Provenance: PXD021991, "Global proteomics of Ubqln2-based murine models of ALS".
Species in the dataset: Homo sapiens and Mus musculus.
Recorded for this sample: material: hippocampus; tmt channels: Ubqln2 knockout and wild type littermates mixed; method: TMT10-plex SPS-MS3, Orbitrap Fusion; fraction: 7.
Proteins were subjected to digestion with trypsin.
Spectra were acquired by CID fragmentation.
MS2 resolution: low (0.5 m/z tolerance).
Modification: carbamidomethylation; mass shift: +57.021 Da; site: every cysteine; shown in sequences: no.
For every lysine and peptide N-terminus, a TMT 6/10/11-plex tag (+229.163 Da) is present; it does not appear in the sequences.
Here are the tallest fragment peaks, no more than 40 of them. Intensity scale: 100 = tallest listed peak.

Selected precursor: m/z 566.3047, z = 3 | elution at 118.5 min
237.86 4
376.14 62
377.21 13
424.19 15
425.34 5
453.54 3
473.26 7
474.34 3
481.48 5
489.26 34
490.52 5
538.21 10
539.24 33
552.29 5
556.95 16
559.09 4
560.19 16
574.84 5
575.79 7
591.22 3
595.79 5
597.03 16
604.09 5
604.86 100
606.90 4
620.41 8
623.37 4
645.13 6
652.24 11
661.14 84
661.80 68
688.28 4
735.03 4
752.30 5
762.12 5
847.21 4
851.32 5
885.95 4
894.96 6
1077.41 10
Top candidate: LSSQMADDMLK (0.99)
Elemental formula: C66[13C]8H127N15[15N]2O23S2 | Error: -1.1 ppm | Matched intensity: 65% | Source protein: 2-amino-3-ketobutyrate coenzyme A ligase, mitochondrial (Gcat, O88986) | Residues: 355-365 | Protein's organism: Mus musculus | Observed mass: 1695.892 Da
Peak labels: 604.86 b9²⁺; 661.14 b10²⁺; 376.14 y1; 489.26 y2; 539.24 b8²⁺; 560.19 p-H2O³⁺; 424.19 b6²⁺; 377.21 y1 M+1; 652.24 b10-H2O²⁺; 1077.41 b8; 620.41 y3; 595.79 b9-H2O²⁺; 591.22 y8²⁺